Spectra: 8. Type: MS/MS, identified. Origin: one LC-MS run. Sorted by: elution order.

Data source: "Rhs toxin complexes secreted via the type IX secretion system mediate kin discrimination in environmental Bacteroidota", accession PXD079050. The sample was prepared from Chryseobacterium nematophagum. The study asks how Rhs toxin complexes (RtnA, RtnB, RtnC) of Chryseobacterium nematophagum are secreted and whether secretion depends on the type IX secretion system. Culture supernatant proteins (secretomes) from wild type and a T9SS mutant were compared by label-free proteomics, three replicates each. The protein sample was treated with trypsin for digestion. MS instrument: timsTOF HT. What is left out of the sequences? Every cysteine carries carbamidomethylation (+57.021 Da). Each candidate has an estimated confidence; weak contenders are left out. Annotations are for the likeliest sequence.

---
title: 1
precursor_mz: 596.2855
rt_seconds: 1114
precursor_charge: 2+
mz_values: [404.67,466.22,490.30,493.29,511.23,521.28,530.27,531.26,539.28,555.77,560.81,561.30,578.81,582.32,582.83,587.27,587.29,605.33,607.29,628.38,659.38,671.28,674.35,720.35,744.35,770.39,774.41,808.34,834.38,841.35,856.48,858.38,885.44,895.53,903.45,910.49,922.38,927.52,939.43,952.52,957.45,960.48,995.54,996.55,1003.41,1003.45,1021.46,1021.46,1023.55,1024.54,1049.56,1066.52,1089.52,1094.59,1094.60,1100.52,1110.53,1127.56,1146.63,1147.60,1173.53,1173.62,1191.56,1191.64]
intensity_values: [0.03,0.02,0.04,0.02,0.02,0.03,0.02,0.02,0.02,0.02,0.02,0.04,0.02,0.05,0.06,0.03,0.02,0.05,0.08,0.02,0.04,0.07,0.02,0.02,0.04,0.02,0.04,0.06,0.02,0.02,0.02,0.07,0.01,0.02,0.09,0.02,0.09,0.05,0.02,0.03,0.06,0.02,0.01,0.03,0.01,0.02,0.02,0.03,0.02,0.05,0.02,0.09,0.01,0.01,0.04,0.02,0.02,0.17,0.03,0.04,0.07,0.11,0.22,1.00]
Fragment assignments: 671.28 -> y5 | 808.34 -> y6 | 404.67 -> y6²⁺ | 922.38 -> y7 | 1021.46 -> y8 | 511.23 -> y8²⁺ | 521.28 -> b5 | 607.29 -> y5-CH4SO | 744.35 -> y6-CH4SO | 858.38 -> y7-CH4SO | 957.45 -> y8-CH4SO | 493.29 -> a5 | 1191.56 -> parent
Candidate sequences:
1. GIVNHGM[Oxidation]YER (90%)
Calculated mass: 1190.5502 Da
Precursor mass error: +5.2 ppm
Bonds covered: 4 of 9
Neutral mass: 1190.556 Da

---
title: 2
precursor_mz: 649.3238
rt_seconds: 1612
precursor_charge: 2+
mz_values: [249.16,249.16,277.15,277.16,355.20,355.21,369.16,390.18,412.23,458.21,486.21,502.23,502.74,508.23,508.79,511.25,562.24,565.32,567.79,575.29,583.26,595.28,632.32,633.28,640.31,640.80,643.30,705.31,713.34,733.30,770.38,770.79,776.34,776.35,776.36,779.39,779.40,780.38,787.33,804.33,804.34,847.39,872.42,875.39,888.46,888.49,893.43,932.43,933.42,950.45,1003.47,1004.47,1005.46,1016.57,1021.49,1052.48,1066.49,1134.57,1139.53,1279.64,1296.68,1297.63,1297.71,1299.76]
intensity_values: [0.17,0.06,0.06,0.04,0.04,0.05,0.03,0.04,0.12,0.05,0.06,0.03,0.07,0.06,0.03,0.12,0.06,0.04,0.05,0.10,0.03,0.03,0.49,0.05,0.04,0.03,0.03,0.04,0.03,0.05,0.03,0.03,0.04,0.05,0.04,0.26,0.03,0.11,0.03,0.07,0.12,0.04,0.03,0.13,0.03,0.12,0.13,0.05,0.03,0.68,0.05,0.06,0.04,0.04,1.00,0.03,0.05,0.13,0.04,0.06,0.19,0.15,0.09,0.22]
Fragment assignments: 355.21 -> y3 | 412.23 -> y4 | 575.29 -> y5 | 632.32 -> y6 | 779.39 -> y7 | 893.43 -> y8 | 950.45 -> y9 | 1021.49 -> y10 | 511.25 -> y10²⁺ | 1134.57 -> y11 | 567.79 -> y11²⁺ | 277.16 -> b2 | 933.42 -> y9-NH3 | 1004.47 -> y10-NH3 | 502.74 -> y10-NH3²⁺ | 502.23 -> b5-NH3 | 249.16 -> a2 | 640.31 -> parent-H2O²⁺ | 640.80 -> parent-NH3²⁺ | 1297.63 -> parent | 390.18 -> int(AGNF)
Candidate sequences:
1. YLAGNFGYGHAK (99%)
Calculated mass: 1296.6251 Da
Precursor mass error: +6.1 ppm
Bonds covered: 9 of 11
Protein: Tryptophan--tRNA ligase (trpS, A0A3M7TCQ5)
Residues: 255-266
Neutral mass: 1296.633 Da

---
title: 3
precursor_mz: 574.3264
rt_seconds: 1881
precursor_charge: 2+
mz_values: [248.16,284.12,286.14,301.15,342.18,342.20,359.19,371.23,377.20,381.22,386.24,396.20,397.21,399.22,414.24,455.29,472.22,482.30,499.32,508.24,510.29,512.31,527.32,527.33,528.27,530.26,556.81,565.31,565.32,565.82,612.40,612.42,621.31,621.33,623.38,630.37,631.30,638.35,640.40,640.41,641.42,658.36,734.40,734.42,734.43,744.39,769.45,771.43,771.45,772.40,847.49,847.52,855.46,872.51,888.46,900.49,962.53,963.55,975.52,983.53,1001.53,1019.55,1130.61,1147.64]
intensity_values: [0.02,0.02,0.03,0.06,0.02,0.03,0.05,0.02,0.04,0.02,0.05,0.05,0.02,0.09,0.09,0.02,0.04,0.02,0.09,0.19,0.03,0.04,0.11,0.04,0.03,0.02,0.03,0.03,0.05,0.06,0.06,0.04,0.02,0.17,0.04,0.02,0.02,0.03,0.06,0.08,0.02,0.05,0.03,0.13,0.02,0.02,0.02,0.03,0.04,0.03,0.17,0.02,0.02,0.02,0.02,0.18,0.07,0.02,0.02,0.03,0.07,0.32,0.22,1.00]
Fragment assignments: 248.16 -> y2 | 377.20 -> y3 | 508.24 -> y4 | 621.33 -> y5 | 734.42 -> y6 | 847.49 -> y7 | 962.53 -> y8 | 1019.55 -> y9 | 301.15 -> b3 | 414.24 -> b4 | 527.32 -> b5 | 640.40 -> b6 | 771.45 -> b7 | 900.49 -> b8 | 1001.53 -> b9 | 359.19 -> y3-H2O | 284.12 -> b3-NH3 | 397.21 -> b4-NH3 | 510.29 -> b5-NH3 | 623.38 -> b6-NH3 | 983.53 -> b9-H2O | 386.24 -> a4 | 499.32 -> a5 | 612.40 -> a6 | 565.32 -> parent-H2O²⁺ | 565.82 -> parent-NH3²⁺ | 1147.64 -> parent | 286.14 -> int(GDL) | 342.20 -> int(DLL) | 399.22 -> int(GDLL) | 455.29 -> int(DLLI)
Candidate sequences:
1. KGDLLIMETK (99%)
Calculated mass: 1146.6318 Da
Precursor mass error: +5.6 ppm
Bonds covered: 9 of 9
Protein: Large ribosomal subunit assembly factor BipA (typA, A0A3M7TIZ1)
Residues: 420-429
Neutral mass: 1146.638 Da

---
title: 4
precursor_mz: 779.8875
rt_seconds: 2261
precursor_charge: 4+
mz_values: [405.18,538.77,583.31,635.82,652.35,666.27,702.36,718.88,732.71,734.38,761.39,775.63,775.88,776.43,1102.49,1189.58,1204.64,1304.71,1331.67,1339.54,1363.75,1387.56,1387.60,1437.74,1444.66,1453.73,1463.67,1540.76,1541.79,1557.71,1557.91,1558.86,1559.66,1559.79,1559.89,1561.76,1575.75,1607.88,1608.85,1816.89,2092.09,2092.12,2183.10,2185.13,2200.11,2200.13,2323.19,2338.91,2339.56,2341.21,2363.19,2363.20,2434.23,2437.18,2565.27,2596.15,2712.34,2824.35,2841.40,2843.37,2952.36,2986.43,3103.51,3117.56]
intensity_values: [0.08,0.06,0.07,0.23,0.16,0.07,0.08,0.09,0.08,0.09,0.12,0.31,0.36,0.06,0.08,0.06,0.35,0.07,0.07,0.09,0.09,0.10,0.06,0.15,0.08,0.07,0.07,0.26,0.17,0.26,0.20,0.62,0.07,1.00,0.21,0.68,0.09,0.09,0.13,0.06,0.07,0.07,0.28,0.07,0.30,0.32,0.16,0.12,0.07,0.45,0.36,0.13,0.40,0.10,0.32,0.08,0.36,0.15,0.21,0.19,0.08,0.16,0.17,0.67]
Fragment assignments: 776.43 -> y6 | 1608.85 -> y14 | 2200.13 -> y19 | 2363.19 -> y20 | 2434.23 -> y21 | 2565.27 -> y22 | 2712.34 -> y23 | 2841.40 -> y24 | 405.18 -> b3 | 2183.10 -> y19-NH3 | 666.27 -> b5-NH3 | 2824.35 -> b24-H2O | 775.63 -> parent-NH3⁴⁺ | 775.88 -> parent-NH3⁴⁺ M+1
Candidate sequences:
1. QFEFMAYPDKNHGIYGGQTRPQLYQK (90%)
Calculated mass: 3115.4974 Da
Precursor mass error: +7.5 ppm
Bonds covered: 8 of 25
Neutral mass: 3115.521 Da

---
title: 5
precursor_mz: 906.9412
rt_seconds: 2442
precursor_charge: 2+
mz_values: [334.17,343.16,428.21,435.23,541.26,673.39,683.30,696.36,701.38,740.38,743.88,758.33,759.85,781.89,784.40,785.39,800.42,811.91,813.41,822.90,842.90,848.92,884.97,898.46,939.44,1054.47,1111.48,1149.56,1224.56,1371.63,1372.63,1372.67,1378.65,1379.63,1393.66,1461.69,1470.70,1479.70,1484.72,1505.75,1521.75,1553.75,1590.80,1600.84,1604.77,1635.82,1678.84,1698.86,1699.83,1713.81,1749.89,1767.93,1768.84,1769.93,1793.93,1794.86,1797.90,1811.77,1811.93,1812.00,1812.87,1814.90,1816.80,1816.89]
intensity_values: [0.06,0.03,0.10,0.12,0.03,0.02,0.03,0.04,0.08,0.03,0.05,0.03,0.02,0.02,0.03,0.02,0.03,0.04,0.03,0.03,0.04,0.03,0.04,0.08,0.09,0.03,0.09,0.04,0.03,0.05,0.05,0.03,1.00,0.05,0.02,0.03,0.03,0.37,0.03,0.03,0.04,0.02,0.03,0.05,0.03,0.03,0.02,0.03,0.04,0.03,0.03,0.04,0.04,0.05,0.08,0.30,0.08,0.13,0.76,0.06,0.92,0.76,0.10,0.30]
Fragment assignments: 696.36 -> y6 | 939.44 -> y9 | 1054.47 -> y10 | 1111.48 -> y11 | 1224.56 -> y12 | 1378.65 -> y14 | 1479.70 -> y15 | 334.17 -> b3 | 435.23 -> b4 | 1461.69 -> y15-H2O | 1812.87 -> parent
Candidate sequences:
1. GYITPGLGDAGDLSYGEK (90%)
Calculated mass: 1811.8578 Da
Precursor mass error: +5.6 ppm
Bonds covered: 7 of 17
Neutral mass: 1811.868 Da

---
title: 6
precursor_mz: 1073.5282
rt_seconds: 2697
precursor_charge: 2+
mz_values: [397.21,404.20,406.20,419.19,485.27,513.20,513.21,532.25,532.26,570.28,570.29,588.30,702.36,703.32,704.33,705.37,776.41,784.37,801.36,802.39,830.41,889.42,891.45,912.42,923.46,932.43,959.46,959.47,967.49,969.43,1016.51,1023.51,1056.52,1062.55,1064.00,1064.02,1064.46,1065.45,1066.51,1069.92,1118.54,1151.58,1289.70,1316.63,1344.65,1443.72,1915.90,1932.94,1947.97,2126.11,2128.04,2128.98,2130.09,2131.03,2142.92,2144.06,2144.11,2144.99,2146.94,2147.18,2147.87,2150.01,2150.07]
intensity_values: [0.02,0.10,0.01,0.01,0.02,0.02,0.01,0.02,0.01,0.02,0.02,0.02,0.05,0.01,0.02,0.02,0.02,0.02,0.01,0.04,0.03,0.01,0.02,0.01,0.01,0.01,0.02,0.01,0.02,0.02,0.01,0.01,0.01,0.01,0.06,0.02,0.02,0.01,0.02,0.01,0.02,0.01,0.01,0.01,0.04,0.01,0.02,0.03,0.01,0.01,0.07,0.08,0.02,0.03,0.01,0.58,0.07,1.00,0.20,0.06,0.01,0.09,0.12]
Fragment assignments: 404.20 -> y3 | 532.26 -> y4 | 702.36 -> y6 | 830.41 -> y7 | 959.46 -> y8 | 1344.65 -> y12 | 1443.72 -> y13 | 923.46 -> y17²⁺ | 1932.94 -> y18 | 1016.51 -> y19²⁺ | 588.30 -> b6 | 703.32 -> b7 | 802.39 -> b8 | 889.42 -> b9 | 1316.63 -> b13 | 1915.90 -> y18-NH3 | 570.29 -> b6-H2O | 784.37 -> b8-H2O
Candidate sequences:
1. NVSSSLDVSNAIEQGLQPCK (90%)
Calculated mass: 2145.0372 Da
Precursor mass error: +2.2 ppm
Bonds covered: 12 of 19
Protein: Uncharacterized protein (D1632_09020, A0A3M7LCM4)
Residues: 4-23
Neutral mass: 2145.042 Da

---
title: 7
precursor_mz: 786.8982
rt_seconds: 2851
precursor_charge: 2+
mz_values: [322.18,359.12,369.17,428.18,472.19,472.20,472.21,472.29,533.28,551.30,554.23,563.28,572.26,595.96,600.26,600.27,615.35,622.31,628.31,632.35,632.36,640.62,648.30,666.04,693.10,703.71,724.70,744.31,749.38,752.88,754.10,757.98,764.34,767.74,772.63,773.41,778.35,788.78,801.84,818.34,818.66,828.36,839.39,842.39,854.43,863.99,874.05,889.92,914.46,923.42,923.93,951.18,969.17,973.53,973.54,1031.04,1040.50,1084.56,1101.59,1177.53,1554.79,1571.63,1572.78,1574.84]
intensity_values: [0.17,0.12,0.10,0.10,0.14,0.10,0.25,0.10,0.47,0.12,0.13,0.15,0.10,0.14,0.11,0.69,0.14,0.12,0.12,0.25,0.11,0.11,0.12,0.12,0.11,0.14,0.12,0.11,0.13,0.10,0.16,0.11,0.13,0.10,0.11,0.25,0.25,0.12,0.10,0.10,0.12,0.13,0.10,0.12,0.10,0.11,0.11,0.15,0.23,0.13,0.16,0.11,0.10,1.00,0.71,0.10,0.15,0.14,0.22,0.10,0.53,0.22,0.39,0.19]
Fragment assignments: 533.28 -> y5 | 632.35 -> y6 | 973.53 -> y9 | 1101.59 -> y10 | 551.30 -> y10²⁺ | 359.12 -> b3 | 472.20 -> b4 | 600.26 -> b5 | 828.36 -> b7 | 1040.50 -> b9 | 1084.56 -> y10-NH3 | 923.42 -> b8-H2O | 1177.53 -> b11-NH3 | 572.26 -> a5 | 1572.78 -> parent
Candidate sequences:
1. QDDIQPMIVPGFGR (90%)
Calculated mass: 1571.7766 Da
Precursor mass error: +3.3 ppm
Bonds covered: 6 of 13
Protein: DUF3575 domain-containing protein (D1632_17450, A0A3M7L662)
Residues: 189-202
Neutral mass: 1571.782 Da

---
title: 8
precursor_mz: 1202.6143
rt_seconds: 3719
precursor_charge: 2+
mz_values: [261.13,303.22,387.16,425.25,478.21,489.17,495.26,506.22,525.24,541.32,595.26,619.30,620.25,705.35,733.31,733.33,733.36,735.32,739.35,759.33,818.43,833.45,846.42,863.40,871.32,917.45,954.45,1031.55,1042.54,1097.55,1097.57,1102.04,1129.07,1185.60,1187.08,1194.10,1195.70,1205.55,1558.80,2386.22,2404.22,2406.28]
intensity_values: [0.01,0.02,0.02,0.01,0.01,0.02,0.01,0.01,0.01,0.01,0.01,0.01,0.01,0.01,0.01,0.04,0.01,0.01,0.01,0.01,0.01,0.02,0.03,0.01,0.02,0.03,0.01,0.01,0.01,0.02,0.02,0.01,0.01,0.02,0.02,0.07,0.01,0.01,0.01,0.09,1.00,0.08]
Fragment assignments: 303.22 -> y2 | 1558.80 -> y14 | 620.25 -> b5 | 733.33 -> b6 | 846.42 -> b7 | 917.45 -> b8 | 1042.54 -> y9-H2O | 1194.10 -> parent-NH3²⁺ | 2404.22 -> parent
Candidate sequences:
1. NPYMNIIAIEANEVSEELAKR (90%)
Calculated mass: 2403.2104 Da
Precursor mass error: +1.5 ppm
Bonds covered: 5 of 20
Protein: Aspartate aminotransferase family protein (D1632_01490, A0A3M7LGL5)
Residues: 349-369
Neutral mass: 2403.214 Da